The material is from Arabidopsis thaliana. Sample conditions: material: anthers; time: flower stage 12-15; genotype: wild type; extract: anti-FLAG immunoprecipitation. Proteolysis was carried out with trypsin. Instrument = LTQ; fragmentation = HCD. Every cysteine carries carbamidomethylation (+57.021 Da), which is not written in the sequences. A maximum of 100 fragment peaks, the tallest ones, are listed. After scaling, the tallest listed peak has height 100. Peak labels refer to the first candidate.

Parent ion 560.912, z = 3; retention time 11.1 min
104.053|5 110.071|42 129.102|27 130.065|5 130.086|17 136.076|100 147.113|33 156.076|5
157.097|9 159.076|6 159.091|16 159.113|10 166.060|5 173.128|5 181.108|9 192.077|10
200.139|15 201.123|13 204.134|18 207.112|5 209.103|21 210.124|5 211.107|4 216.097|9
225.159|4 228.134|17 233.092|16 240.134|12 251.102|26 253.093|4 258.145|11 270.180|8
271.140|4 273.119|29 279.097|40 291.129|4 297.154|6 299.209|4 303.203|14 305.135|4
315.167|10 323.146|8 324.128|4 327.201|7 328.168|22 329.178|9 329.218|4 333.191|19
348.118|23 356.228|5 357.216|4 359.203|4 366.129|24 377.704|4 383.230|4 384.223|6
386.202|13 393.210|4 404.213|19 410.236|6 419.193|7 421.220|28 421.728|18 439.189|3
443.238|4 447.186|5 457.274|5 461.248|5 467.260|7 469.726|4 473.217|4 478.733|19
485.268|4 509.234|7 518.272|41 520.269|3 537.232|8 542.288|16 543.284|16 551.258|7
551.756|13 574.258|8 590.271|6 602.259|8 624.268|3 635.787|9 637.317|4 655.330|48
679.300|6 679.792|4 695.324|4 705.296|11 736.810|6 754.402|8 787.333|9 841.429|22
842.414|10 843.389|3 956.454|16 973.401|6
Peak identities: {"y3+ +SPR": 359.203, "y5+ +CA": 590.271, "y6+ +D": 705.296, "y8+ +MH": 973.401, "y11++ +PSL": 635.787, "y12++ +S": 679.300, "y13++ +D": 736.810, "b2+ +AH": 209.103, "b3+ +D": 324.128, "y4-NH3++": 207.112, "b10-H2O++": 537.232, "a2+": 181.108, "M immonium": 104.053, "H immonium": 110.071}
Candidate peptides:
#1 AHDSPSLMHDCASPR (confidence 0.70)